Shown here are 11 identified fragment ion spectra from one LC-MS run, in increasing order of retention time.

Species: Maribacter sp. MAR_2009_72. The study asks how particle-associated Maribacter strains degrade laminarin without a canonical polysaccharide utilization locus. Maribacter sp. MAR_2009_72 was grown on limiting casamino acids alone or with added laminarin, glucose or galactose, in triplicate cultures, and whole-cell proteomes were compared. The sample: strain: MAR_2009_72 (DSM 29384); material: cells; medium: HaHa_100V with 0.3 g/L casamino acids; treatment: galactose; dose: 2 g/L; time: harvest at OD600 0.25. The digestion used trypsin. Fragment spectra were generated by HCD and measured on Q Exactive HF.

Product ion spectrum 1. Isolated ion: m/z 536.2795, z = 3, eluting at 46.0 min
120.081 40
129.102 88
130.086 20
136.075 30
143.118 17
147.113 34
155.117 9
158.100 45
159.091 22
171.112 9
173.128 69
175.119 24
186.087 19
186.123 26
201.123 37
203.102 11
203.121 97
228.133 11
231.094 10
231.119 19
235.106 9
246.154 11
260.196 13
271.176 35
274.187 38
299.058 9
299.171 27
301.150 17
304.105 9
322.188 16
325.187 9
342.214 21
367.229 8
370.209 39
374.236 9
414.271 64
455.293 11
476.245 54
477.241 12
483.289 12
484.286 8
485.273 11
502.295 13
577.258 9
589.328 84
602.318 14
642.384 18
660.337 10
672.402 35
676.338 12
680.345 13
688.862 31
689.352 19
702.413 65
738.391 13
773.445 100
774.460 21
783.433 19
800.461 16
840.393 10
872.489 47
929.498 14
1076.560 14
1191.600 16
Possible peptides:
1. MVGKDFEQGLQNLK	0.99
Precursor error: -1.1 ppm
Stretches of unproven order: G3-K4, G9-L10
Ion assignments:
imm(F)	120.081
y1-H2O	129.102
y1-NH3	130.086
y1	147.113
a2	203.121
b2	231.119
y2	260.196
internal-QGL	299.171
internal-GKD	301.150
y3	374.236
y4-H2O	484.286
y4-NH3	485.273
y4	502.295
y6	672.402
y12-NH3²⁺	680.345
y12²⁺	688.862
y13²⁺	738.391
y7-NH3	783.433
y7	800.461
y8	929.498
y9	1076.560
y10	1191.600

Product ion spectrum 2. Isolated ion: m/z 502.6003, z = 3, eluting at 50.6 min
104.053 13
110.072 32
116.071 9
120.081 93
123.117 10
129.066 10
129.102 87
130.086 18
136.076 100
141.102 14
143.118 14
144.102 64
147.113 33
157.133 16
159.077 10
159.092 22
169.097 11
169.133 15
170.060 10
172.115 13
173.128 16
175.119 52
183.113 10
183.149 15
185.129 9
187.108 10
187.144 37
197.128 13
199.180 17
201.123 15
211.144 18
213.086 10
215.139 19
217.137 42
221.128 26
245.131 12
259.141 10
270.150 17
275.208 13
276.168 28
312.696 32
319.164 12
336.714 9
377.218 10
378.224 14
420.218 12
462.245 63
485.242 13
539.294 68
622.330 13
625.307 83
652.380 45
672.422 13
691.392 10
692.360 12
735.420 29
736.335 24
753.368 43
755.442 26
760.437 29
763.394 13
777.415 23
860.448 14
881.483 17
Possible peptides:
1. LGRPDLTQYWTR	0.99
Precursor error: +0.3 ppm
Stretches of unproven order: L1-D5
Ion assignments:
imm(Y)	136.076
a2	143.118
imm(W)	159.092
y1	175.119
y2-NH3	259.141
b5²⁺	270.150
y2	276.168
b7²⁺	377.218
y3	462.245
b5	539.294
y4	625.307
b6	652.380
b7-H2O	735.420
y5-NH3	736.335
y5	753.368
b8	881.483

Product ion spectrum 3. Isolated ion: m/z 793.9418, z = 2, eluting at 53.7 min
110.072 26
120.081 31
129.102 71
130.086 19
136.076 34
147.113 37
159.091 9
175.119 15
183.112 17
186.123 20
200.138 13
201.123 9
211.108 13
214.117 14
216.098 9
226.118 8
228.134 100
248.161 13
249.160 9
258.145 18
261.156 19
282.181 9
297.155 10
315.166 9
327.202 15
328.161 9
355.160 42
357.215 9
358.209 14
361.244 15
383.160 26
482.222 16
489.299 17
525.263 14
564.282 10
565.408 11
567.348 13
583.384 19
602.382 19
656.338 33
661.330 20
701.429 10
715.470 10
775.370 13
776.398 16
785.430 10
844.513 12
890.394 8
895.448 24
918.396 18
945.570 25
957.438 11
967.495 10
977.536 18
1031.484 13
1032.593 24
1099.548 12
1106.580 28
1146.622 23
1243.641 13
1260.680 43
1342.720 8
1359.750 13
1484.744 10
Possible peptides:
1. INVNNSTELLQLTK	0.99
Precursor error: +1.0 ppm
Stretches of unproven order: I1-N2, S6-T7
Ion assignments:
y1-H2O	129.102
y1-NH3	130.086
y1	147.113
a2	200.138
b2-NH3	211.108
b2	228.134
y2	248.161
b3	327.202
internal-NVN	328.161
y3	361.244
y4	489.299
y5	602.382
y6	715.470
prec-NH3²⁺	785.430
y7	844.513
y9	1032.593
y11-NH3	1243.641
y11	1260.680
y12-NH3	1342.720
y12	1359.750

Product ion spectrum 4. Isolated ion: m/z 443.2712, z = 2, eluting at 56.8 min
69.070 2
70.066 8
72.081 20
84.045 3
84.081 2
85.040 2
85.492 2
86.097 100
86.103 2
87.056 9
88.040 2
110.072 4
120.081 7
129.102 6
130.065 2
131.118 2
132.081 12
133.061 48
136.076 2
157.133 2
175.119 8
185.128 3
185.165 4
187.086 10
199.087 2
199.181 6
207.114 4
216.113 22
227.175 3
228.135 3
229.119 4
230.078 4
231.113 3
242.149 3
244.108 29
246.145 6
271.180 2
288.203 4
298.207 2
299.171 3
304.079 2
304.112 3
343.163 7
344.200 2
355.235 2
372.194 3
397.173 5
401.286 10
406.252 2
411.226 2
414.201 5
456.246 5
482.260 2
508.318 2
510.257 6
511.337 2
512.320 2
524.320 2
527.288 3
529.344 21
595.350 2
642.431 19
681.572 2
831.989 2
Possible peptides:
1. GWIQLIR	0.99
Precursor error: +5.2 ppm
Stretches of unproven order: G1-W2
Ion assignments:
imm(Q-NH3)	84.045
imm(L/I)	86.097
y1	175.119
internal-LI-CO	199.181
a2	216.113
internal-LI	227.175
internal-IQ	242.149
b2	244.108
y2	288.203
internal-IQL	355.235
y3	401.286
y4-H2O	511.337
y4-NH3	512.320
y4	529.344
y5	642.431

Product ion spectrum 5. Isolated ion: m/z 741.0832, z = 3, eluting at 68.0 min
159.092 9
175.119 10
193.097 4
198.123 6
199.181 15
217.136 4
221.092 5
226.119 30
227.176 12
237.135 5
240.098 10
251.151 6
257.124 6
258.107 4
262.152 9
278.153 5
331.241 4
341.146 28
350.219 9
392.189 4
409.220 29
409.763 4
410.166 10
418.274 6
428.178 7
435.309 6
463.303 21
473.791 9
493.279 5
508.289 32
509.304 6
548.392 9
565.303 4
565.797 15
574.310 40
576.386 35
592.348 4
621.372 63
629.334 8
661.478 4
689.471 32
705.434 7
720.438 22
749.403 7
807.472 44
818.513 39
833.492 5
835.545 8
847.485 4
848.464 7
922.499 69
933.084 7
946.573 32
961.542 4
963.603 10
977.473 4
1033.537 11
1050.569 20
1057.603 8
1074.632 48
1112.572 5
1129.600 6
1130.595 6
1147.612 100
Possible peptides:
1. LLVHLLEQQPQDSVLVFSR	0.99
Precursor error: +0.5 ppm
Stretches of unproven order: V3-H4, P10-Q11
Ion assignments:
y1	175.119
internal-QP-CO	198.123
a2	199.181
internal-QP	226.119
b2	227.176
internal-VH	237.135
internal-EQ-H2O	240.098
internal-HL	251.151
internal-QQ	257.124
internal-EQ	258.107
y2	262.152
internal-PQD	341.146
internal-LVH	350.219
y3-NH3	392.189
y3	409.220
b7²⁺	409.763
internal-PQDS	428.178
a4	435.309
b4	463.303
b8²⁺	473.791
internal-HLLE	493.279
y4	508.289
a5	548.392
y10-H2O²⁺	565.303
y10-NH3²⁺	565.797
y10²⁺	574.310
b5	576.386
y5	621.372
y11-H2O²⁺	629.334
a6	661.478
b6	689.471
y6	720.438
y7	807.472
b7	818.513
y8	922.499
b8	946.573
y9-NH3	1033.537
b9-NH3	1057.603
b9	1074.632
y10-H2O	1129.600
y10-NH3	1130.595
y10	1147.612

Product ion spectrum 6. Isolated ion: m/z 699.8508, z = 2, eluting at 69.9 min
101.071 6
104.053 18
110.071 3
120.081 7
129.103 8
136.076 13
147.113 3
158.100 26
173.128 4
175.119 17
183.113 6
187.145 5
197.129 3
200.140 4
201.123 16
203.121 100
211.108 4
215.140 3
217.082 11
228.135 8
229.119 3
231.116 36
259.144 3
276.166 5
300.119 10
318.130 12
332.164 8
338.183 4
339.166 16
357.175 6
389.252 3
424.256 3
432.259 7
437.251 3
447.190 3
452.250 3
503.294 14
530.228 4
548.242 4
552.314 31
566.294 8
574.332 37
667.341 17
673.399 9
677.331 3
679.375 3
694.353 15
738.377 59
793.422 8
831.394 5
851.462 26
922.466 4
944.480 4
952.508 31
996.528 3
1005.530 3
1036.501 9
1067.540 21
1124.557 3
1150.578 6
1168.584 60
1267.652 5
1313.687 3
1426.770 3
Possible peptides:
1. MVTDTIADYLTR	0.99
Precursor error: +0.7 ppm
Stretches of unproven order: none
Ion assignments:
imm(M)	104.053
imm(Y)	136.076
internal-VT-CO	173.128
y1	175.119
internal-VT-H2O	183.113
internal-TI-CO	187.145
internal-TI-H2O	197.129
internal-VT	201.123
a2	203.121
internal-TI	215.140
internal-TD	217.082
b2	231.116
y2	276.166
internal-TDT-H2O	300.119
internal-TDT	318.130
b3	332.164
y3	389.252
b4	447.190
b5-H2O	530.228
b5	548.242
y4	552.314
y5	667.341
y6	738.377
y7	851.462
y8	952.508
y9	1067.540
y10-H2O	1150.578
y10	1168.584
y11	1267.652

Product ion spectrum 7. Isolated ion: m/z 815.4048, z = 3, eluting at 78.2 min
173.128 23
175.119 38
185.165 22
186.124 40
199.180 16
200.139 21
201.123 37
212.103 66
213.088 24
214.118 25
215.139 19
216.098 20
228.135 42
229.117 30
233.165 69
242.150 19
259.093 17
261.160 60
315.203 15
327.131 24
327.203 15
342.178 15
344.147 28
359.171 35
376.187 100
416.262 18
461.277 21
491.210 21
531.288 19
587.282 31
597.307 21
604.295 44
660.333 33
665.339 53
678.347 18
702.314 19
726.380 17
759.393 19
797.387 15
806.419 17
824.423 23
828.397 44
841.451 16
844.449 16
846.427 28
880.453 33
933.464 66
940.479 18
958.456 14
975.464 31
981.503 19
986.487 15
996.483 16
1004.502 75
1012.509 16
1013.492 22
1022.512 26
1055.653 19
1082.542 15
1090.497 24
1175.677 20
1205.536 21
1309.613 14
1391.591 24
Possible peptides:
1. LFAQSSTASFEASIASSVEDLQR	0.90
Precursor error: +2.4 ppm
Stretches of unproven order: L1-F2, A3-I14, L21-Q22
Ion assignments:
y1	175.119
a2	233.165
b2	261.160
internal-VED	344.147
y3	416.262
y4	531.288
y5	660.333
y6	759.393
y7	846.427
y8	933.464
y9-H2O	986.487
y9	1004.502
b13-H2O	1309.613

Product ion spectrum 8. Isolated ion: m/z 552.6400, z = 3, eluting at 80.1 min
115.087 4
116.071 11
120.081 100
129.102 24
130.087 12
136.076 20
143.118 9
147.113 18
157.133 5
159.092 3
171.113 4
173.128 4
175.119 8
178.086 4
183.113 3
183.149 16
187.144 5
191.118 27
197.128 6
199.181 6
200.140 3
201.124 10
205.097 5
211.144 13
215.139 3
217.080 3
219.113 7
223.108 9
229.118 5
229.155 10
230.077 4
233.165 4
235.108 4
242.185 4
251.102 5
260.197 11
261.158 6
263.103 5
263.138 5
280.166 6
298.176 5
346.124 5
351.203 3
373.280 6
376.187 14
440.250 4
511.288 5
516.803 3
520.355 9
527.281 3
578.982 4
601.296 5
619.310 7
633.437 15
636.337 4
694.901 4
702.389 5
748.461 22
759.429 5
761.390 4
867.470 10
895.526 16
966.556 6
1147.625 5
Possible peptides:
1. YSPISAAAFDLFILK	0.99
Precursor error: +0.7 ppm
Stretches of unproven order: Y1-S2, P3-A6
Ion assignments:
imm(F)	120.081
y1-H2O	129.102
y1-NH3	130.087
imm(Y)	136.076
y1	147.113
internal-IS-CO	173.128
internal-IS-H2O	183.113
internal-PI-CO	183.149
y3²⁺	187.144
internal-AF-CO	191.118
internal-IS	201.124
internal-PI	211.144
internal-AF	219.113
a2	223.108
internal-DL	229.118
internal-LF-CO	233.165
internal-FD-CO	235.108
y2-H2O	242.185
b2	251.102
y2	260.197
internal-LF	261.158
internal-FD	263.103
internal-SPI-H2O	280.166
internal-SPI	298.176
y3	373.280
internal-FDL	376.187
internal-PISAA	440.250
internal-PISAAA	511.288
y4	520.355
b6-H2O	601.296
b6	619.310
y5	633.437
y13-NH3²⁺	694.901
y6	748.461
b8	761.390
y7	895.526
y8	966.556

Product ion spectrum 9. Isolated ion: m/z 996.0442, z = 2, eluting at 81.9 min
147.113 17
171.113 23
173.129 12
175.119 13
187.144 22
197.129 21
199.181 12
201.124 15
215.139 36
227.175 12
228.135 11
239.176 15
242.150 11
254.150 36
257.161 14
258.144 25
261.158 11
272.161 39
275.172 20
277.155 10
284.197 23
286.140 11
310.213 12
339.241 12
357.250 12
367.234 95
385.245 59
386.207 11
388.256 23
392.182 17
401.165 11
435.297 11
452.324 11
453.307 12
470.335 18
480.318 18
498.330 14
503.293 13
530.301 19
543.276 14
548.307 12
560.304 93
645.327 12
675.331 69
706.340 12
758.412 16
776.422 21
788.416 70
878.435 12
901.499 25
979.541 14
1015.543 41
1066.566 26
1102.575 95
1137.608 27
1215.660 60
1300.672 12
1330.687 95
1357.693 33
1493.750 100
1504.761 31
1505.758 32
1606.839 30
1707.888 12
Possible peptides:
1. IGLTLYDLSNIIDGDIQK	0.90
Precursor error: +5.8 ppm
Stretches of unproven order: I1-G2, G14-D15
Ion assignments:
y1	147.113
b2	171.113
internal-LS-CO	173.129
internal-LT-CO	187.144
internal-LT-H2O	197.129
internal-II-CO	199.181
internal-LS	201.124
internal-LT	215.139
internal-II	227.175
internal-NI	228.135
internal-IQ	242.150
internal-GLT-H2O	254.150
y2-H2O	257.161
y2-NH3	258.144
internal-GLT	272.161
y2	275.172
internal-LY	277.155
b3	284.197
internal-IDG	286.140
a4	357.250
b4-H2O	367.234
b4	385.245
y3	388.256
internal-LYD	392.182
internal-IDGD	401.165
a5	470.335
b5-H2O	480.318
b5	498.330
y5-NH3	543.276
y5	560.304
y6	675.331
b7-H2O	758.412
b7	776.422
y7	788.416
y8	901.499
y9	1015.543
y10	1102.575
y11	1215.660
y12	1330.687
y13	1493.750
y14	1606.839
y15	1707.888

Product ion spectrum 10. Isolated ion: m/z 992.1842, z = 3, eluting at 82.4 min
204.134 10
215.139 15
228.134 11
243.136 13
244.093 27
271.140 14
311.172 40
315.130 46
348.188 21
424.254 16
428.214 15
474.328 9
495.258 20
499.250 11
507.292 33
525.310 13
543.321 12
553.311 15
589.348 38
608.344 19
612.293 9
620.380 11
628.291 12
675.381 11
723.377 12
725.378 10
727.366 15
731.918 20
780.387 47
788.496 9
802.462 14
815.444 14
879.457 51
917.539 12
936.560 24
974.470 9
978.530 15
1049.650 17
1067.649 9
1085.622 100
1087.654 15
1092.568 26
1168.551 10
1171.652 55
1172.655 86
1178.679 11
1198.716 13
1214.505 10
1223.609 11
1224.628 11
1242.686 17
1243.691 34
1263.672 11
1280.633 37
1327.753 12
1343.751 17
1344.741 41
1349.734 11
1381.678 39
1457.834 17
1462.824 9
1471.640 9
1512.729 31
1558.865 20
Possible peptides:
1. LAANKPIEVIEGNLMTGMNVVGDLFGSGK	0.99
Precursor error: +0.1 ppm
Source protein: Methionine synthase (SAMN05192545_0304, A0ABY0U0B5)
Residues: 358-386
Stretches of unproven order: L1-V9, G12-N13, G26-S27, G28-K29
Ion assignments:
y2	204.134
y4	348.188
y5	495.258
y6	608.344
b13²⁺	675.381
y7	723.377
b14²⁺	731.918
y8	780.387
y9	879.457
b9	936.560
y10	978.530
b10	1049.650
y11	1092.568
b11	1178.679
y12	1223.609
y13	1280.633
b13	1349.734
y14	1381.678
b14	1462.824
y15	1512.729

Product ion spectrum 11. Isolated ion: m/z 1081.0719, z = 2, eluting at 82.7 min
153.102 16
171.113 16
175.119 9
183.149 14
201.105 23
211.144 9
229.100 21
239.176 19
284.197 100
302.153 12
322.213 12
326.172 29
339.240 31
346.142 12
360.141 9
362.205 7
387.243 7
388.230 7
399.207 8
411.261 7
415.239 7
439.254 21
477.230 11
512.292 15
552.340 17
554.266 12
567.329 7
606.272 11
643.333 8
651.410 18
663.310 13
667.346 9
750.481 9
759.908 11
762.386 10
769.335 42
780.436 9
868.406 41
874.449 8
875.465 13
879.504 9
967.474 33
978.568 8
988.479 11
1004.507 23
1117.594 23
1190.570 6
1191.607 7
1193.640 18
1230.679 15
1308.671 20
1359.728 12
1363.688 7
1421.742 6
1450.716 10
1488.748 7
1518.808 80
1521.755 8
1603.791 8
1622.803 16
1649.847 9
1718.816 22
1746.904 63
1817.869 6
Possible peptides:
1. IGLMPMPLDILVVYEDNTK	0.99
Precursor error: +3.8 ppm
Stretches of unproven order: I1-G2, N17-K19
Ion assignments:
b2-H2O	153.102
b2	171.113
internal-PL-CO	183.149
internal-MP-CO	201.105
internal-PL	211.144
internal-MP	229.100
b3	284.197
internal-GLM	302.153
internal-PLD	326.172
internal-MPM	360.141
y3	362.205
a4	387.243
internal-GLMP	399.207
b4	415.239
internal-PLDI	439.254
y4	477.230
b5	512.292
internal-PLDIL	552.340
internal-PMPLD	554.266
y5	606.272
b6	643.333
internal-PLDILV	651.410
internal-PMPLDI	667.346
y13²⁺	759.908
y6	769.335
y7	868.406
y8	967.474
y10	1193.640
y11	1308.671
y12	1421.742
y13	1518.808
y14	1649.847
y15	1746.904
Probable second peptide in the scan: VDMVDDEELLELVEMEVR (2+), giving y1 175.119, b3 346.142, y5 663.310, y6 762.386, y7 875.465, y8 1004.507, y9 1117.594, y10 1230.679, y11 1359.728, y13 1603.791, y14 1718.816